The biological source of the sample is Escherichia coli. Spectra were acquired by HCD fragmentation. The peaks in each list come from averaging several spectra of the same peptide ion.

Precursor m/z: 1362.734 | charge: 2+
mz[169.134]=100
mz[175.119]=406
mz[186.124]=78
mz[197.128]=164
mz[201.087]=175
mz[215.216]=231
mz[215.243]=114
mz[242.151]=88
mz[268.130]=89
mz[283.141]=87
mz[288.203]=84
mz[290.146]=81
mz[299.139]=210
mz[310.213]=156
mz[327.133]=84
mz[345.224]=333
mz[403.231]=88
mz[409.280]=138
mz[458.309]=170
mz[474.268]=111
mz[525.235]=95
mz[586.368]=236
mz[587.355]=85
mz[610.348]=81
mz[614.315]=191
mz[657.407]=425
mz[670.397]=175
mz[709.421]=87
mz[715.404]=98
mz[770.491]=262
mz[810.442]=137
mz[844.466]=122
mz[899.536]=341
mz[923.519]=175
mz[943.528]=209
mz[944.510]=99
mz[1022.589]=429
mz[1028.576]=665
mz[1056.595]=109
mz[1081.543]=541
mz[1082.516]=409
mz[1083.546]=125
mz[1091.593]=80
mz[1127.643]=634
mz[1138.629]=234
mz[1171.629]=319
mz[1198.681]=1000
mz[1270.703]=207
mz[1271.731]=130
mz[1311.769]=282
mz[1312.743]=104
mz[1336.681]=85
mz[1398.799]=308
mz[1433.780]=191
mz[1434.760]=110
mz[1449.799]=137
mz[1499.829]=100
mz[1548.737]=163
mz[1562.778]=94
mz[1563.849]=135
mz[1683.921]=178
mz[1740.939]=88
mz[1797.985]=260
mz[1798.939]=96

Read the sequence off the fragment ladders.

Neutral precursor mass: 2723.453 Da, from m/z 1362.734 at charge 2+.

y series (read from the C-terminus; start 19.018, water plus a proton):
y1 175.119: +156.101 = R
y2 288.203: +113.084 = L/I
y3 345.224: +57.021 = G
y4 458.309: +113.085 = L/I
y5 586.368: +128.059 = Q
y6 657.407: +71.039 = A
y7 770.491: +113.084 = L/I
y8 899.536: +129.045 = E
y9 1028.576: +129.040 = E
y10 1127.643: +99.067 = V
y11 1198.681: +71.038 = A
y12 1311.769: +113.088 = L/I
y13 1398.799: +87.030 = S
y14 1499.829: +101.030 = T
y16 1683.921: +184.092 = possibly P + S (order not shown)
y17 1740.939: +57.018 = G
Delta (MH+ - last y): 983.52 = an open gap

b series from the N-terminal end, starting value H+ (1.007):
b2 197.128: +196.121 = possibly P + V (order not shown)
b3 310.213: +113.085 = L/I
b4 409.280: +99.067 = V

b 409.280 plus y 1740.939 differs from the neutral mass plus two protons by 575.25 = an open gap

That gives {196.121}LV{575.25}G{184.092}TSLAVEELAQLGLR; these steps do not settle the rest. Read L as L or I.

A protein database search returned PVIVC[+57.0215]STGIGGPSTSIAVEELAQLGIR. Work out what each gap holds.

- PV: calculated 196.121, observed 196.121
- C[+57.0215]STGIG: calculated 575.237, observed 575.25
- PS: calculated 184.085, observed 184.092
Total: 2723.453 Da calculated, 2723.453 Da from the precursor.

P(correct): 99%
What each peak is: 169.134: a2, 175.119: y1, 197.128: b2, 242.151: internal QL, 288.203: y2, 299.139: internal GGPS, 310.213: b3, 345.224: y3, 409.280: b4, 458.309: y4, 586.368: y5, 657.407: y6, 770.491: y7, 899.536: y8, 1028.576: y9, 1127.643: y10, 1198.681: y11, 1311.769: y12, 1398.799: y13, 1499.829: y14, 1683.921: y16, 1740.939: y17, 1797.985: y18